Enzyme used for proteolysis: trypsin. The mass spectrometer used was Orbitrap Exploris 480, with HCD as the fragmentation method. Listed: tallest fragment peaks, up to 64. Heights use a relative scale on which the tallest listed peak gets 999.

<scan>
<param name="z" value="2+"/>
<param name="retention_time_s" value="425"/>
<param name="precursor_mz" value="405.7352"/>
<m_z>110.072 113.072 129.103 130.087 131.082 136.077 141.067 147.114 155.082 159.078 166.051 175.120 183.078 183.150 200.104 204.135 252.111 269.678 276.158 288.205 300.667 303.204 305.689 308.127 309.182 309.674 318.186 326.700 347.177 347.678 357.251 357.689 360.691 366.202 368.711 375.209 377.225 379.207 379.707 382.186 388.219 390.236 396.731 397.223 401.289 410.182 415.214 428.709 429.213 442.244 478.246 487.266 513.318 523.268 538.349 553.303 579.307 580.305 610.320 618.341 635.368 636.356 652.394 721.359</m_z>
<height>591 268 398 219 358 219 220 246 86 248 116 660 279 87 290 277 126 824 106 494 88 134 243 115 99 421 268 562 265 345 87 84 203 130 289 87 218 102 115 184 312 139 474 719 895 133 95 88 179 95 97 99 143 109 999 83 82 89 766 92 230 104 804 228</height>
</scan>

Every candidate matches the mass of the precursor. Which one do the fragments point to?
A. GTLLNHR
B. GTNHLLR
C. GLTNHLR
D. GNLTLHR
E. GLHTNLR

Candidate B. b and y ion matches: 6 for A, 12 for B, 5 for C, 3 for D and 5 for E.

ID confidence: 0.99
Fragment assignments: 175.12 y1 +R, 288.21 y2 +L, 401.29 y3 +L, 538.35 y4 +H, 269.68 y4^2+, 652.39 y5 +N, 326.70 y5^2+, 377.23 y6^2+ +T, 159.08 b2 +GT, 410.18 b4 +NH, 523.27 b5 +L, 636.36 b6 +L, 635.37 y5-NH3, 318.19 y5-NH3^2+, 368.71 y6-NH3^2+, 141.07 b2-H2O, 618.34 b6-H2O, 309.67 b6-H2O^2+, 131.08 a2, 382.19 a4, 396.73 prec-H2O^2+, 397.22 prec-NH3^2+, 252.11 int NH, 110.07 imm(H)
Probably co-isolated: AQGYSVGK, charge 2, m/z 405.21; its peaks: 147.11 y1, 200.10 b2, 204.14 y2, 303.20 y3, 390.24 y4, 553.30 y5, 610.32 y6